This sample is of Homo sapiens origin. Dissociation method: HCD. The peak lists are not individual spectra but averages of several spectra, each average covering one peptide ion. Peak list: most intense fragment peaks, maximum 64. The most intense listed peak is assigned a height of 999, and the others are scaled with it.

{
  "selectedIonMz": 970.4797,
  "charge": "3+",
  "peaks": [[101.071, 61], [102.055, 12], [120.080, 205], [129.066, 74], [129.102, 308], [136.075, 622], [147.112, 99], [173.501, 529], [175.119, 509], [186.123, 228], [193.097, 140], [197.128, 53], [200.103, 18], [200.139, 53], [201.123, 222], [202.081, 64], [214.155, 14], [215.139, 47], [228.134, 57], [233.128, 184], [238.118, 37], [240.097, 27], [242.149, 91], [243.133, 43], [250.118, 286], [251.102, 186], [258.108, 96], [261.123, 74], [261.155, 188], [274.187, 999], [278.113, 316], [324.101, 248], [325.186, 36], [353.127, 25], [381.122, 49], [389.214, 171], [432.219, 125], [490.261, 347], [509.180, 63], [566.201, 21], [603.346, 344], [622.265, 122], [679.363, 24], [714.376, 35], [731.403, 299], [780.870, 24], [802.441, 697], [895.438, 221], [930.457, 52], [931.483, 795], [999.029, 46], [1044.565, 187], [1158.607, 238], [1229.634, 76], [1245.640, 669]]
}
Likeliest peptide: RYC(cam)GQLQM(ox)IQEQISNLEAQITDVR (90%)
Share of listed intensity explained: 69%; From protein: Keratin, type I cytoskeletal 9 (KRT9, P35527); Location: 404-427
Peak labels:
ion	m/z
y(1)	175.119
y(2)	274.187
y(3)	389.214
y(4)	490.261
y(5)	603.346
y(6)	731.403
y(7)	802.441
y(8)	931.483
y(9)	1044.565
y(10)	1158.607
y(11)	1245.640
y(6)-NH3	714.376
int(IT-H2O)	197.128
int(AQ)	200.103
int(NL-CO)	200.139
int(IS)	201.123
int(SN)	202.081
int(QL-CO)	214.155
int(IT)	215.139
int(NL)	228.134
int(M(ox)I-CO)	233.128
int(QE-H2O)	240.097
int(QL)	242.149
int(LE)	243.133
int(QE)	258.108
int(M(ox)I)	261.123
int(YC(cam))	324.101
int(YC(cam)G)	381.122
int(YC(cam)GQ)	509.180
immonium Q	101.071
immonium E	102.055
immonium Y	136.075